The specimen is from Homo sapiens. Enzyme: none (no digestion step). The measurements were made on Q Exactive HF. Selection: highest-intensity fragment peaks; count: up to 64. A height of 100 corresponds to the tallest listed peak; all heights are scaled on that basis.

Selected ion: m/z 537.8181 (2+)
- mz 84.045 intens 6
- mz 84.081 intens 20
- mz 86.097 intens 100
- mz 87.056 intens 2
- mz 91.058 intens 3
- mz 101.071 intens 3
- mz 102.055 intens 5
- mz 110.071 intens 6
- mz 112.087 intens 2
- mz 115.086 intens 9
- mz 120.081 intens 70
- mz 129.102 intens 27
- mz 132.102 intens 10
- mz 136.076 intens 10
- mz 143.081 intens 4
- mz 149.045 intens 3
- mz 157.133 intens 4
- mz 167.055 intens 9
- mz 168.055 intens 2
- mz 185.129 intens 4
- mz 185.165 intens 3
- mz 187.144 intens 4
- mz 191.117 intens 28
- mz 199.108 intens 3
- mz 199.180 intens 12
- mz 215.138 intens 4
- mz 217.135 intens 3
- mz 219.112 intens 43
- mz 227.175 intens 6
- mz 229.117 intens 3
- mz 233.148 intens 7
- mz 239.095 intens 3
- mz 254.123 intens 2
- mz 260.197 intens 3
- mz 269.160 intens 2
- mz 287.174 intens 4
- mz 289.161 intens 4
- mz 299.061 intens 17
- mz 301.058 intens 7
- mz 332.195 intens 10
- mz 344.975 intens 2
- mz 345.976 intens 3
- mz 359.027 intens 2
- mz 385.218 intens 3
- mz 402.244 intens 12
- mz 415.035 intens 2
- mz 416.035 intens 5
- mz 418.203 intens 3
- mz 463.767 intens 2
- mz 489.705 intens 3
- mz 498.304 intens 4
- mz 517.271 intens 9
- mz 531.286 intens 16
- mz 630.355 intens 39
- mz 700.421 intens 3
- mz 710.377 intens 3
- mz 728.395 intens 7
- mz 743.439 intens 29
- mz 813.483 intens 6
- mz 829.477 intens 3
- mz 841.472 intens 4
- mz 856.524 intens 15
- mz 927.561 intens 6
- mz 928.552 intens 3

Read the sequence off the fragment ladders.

Precursor m/z 537.8181, charge 2+, neutral mass 1073.622 Da.

y-ion ladder, read starting at the C-terminus, from H2O plus a proton (19.018):
y1 132.102: +113.084 = L/I
y3 402.244: +270.142 = a gap that may be N + R (this step gives no order)
y4 531.286: +129.042 = E
y5 630.355: +99.069 = V
y6 743.439: +113.084 = L/I
y7 856.524: +113.085 = L/I
y8 927.561: +71.037 = A
Subtracting the last y ion from MH+: 147.07 = F

Stepping through the b ions from the N-terminus, beginning from a proton (1.007):
b2 219.112: +218.105 = a gap that may be A + F (this step gives no order)
b3 332.195: +113.083 = L/I

That gives FALLVE<270.142>L; these steps do not settle the rest. L = Leu or Ile.

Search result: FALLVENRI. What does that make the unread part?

270.142 = NR (calculated 270.144)
Peptide mass: 1073.623 Da (calculated).

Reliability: 99%
Assignments: 132.102 y1, 402.244 y3, 531.286 y4, 630.355 y5, 743.439 y6, 856.524 y7, 927.561 y8, 219.112 b2, 332.195 b3, 385.218 y3-NH3, 191.117 a2, 157.133 AL-CO internal, 185.129 AL internal, 199.180 LL-CO internal, 227.175 LL internal, 229.117 VE internal, 84.045 immonium E-H2O, 86.097 immonium L/I, 87.056 immonium N, 102.055 immonium E, 112.087 immonium R-NH3, 120.081 immonium F